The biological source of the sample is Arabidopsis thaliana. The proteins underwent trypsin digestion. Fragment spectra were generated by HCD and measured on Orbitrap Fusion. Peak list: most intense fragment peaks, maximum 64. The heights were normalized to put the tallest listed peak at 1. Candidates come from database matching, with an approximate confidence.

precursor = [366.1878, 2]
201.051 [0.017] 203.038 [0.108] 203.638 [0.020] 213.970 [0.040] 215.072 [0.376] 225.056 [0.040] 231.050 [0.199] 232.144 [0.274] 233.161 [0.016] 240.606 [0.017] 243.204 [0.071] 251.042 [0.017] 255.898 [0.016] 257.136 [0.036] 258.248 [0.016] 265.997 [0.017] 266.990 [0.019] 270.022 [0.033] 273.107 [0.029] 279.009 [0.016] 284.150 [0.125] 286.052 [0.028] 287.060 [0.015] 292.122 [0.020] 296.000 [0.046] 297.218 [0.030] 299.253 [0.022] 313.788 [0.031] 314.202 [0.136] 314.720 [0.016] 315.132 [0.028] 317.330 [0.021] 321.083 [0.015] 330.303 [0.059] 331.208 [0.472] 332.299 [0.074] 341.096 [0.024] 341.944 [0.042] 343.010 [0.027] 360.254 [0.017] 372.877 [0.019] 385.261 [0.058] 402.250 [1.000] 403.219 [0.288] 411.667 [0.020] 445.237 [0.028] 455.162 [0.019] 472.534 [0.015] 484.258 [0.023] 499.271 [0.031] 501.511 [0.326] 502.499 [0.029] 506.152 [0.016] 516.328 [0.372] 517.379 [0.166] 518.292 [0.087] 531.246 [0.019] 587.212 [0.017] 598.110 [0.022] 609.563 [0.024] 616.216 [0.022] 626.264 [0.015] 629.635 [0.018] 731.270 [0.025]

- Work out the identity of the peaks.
  232.144 [y(2)] | 331.208 [y(3)] | 402.250 [y(4)]

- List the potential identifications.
  - DDVAVGR (confidence 98%)

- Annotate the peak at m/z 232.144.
  The ion y(2) gives the peak at m/z 232.144; it corresponds to the last 2 residues (GR), charge 1+.

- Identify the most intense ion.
  What appears at m/z 402.250 is y(4), namely the last 4 residues (AVGR), charge 1+.

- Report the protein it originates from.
  aspartate-semialdehyde dehydrogenase (Q9LQU9), residues 686 to 692 (not unique: other genes encoding it, 3).